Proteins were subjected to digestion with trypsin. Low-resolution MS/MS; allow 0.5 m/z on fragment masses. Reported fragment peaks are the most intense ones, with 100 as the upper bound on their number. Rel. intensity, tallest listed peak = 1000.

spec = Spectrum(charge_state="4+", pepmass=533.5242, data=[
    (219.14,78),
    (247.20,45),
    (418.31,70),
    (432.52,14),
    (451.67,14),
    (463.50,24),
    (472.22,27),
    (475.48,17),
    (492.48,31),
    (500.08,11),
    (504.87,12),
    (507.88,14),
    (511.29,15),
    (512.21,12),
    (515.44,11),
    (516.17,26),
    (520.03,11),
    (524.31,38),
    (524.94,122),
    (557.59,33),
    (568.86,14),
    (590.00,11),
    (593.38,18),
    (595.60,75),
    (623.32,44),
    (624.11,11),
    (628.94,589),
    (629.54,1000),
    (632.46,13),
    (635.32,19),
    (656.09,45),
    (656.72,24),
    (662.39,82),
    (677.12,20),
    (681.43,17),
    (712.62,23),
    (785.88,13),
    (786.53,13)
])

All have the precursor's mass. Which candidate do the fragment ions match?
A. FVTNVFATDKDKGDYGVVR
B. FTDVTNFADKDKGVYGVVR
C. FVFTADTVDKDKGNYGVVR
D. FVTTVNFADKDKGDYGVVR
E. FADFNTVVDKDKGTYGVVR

The answer is A.

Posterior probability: 99%
Ions assigned: 628.94 is y17+++, 662.39 is y18+++, 219.14 is a2+, 595.60 is y16+++, 247.20 is b2+, 557.59 is y15+++